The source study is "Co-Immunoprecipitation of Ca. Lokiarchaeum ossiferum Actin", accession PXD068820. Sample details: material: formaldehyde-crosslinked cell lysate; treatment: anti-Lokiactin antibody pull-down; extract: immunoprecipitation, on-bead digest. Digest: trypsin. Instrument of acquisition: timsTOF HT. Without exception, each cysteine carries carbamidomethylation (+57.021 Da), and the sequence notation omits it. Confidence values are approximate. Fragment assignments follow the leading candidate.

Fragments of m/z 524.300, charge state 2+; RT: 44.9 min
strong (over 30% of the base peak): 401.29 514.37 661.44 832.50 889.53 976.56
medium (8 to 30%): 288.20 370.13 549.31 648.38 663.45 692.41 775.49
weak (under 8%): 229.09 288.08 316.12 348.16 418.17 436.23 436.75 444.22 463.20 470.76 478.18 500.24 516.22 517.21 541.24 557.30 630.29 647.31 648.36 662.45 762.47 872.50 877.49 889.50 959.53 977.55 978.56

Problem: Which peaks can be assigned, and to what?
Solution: 288.20 is y2, 401.29 is y3, 514.37 is y4, 661.44 is y5, 775.49 is y6, 832.50 is y7, 889.53 is y8, 976.56 is y9, 647.31 is b7, 872.50 is y8-NH3, 436.75 is y8-NH3(2+), 959.53 is y9-NH3, 370.13 is b5-NH3, 516.22 is b6-H2O, 517.21 is b6-NH3, 630.29 is b7-NH3

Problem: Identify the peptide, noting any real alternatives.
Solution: ASGGNFLILR [almost certain, 99%]

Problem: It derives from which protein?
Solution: Sulfide dehydrogenase subunit beta (NEF87_003530, A0ABY6HUQ4), residues 31 to 40.

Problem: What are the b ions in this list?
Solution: b7.